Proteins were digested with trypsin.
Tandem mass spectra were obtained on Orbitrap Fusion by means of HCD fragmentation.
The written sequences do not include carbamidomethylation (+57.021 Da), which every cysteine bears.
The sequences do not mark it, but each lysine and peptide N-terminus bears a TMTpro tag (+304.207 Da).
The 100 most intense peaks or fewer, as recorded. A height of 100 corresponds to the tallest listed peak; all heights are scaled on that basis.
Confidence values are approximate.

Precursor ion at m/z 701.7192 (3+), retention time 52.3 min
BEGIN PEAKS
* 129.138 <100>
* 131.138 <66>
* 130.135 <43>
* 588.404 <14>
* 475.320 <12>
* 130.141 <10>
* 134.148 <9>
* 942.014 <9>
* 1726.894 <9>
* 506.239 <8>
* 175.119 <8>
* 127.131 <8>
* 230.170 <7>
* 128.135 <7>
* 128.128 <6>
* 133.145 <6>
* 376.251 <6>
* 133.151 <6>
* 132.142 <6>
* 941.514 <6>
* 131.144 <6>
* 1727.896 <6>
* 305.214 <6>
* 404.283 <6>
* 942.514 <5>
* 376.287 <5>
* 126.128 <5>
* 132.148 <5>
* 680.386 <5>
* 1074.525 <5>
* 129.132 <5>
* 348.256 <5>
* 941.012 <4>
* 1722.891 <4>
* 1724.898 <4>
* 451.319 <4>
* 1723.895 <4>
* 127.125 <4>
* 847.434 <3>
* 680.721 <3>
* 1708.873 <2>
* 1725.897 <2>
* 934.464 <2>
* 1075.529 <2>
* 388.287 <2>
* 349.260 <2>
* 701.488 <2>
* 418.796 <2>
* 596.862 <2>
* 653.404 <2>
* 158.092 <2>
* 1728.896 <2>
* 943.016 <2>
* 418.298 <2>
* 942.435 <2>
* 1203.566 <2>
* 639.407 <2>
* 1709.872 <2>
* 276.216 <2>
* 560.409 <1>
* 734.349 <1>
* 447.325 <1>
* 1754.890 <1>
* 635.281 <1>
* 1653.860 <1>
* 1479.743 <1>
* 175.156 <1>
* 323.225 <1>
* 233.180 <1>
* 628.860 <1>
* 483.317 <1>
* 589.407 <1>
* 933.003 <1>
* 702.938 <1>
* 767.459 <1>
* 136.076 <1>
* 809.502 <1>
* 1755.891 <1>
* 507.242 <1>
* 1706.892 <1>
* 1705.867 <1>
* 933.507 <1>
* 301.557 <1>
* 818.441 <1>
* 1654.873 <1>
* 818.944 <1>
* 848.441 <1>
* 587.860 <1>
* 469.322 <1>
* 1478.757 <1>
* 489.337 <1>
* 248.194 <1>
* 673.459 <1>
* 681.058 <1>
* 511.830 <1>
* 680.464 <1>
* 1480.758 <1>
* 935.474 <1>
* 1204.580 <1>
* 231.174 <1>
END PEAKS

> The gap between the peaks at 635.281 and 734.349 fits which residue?
Observed difference: 99.068. Matching residue: valine (V). Residue mass: 99.068.

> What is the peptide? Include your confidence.
VKEGM[Oxidation]SIVEAMER
Confidence: 0.99
Other contenders: n/a

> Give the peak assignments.
129.138 [tag reporter], 131.138 [tag reporter], 130.135 [tag reporter], 130.141 [tag reporter], 134.148 [tag reporter], 506.239 [y(4)], 175.119 [y(1)], 127.131 [tag reporter], 128.135 [tag reporter], 128.128 [tag reporter], 133.145 [tag reporter], 133.151 [tag reporter], 132.142 [tag reporter], 131.144 [tag reporter], 305.214 [intact tag], 404.283 [b(1)], 376.287 [a(1)], 126.128 [tag reporter], 132.148 [tag reporter], 680.386 [precursor-CH4SO+++], 1074.525 [y(10)-CH4SO], 129.132 [tag reporter], 127.125 [tag reporter], 847.434 [y(7)], 680.721 [precursor-CH4SO+++ M+1], 934.464 [y(8)], 1075.529 [y(10)-CH4SO M+1], 418.796 [b(2)++], 158.092 [y(1)-NH3], 1203.566 [y(11)-CH4SO], 734.349 [y(6)], 635.281 [y(5)], 628.860 [b(6)++], 483.317 [b(3)++], 507.242 [y(4) M+1], 848.441 [y(7) M+1], 681.058 [precursor-CH4SO+++ M+2], 511.830 [b(4)++], 935.474 [y(8) M+1]

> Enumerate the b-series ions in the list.
b1, b2, b3, b4 and b6.

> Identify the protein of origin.
Peptidyl-prolyl cis-trans isomerase A (Ppia, P10111), residues 132 to 144; number of other genes with the same peptide: 1.

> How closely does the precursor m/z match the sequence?
The theoretical m/z is 701.7193, which gives an error of -0.2 ppm.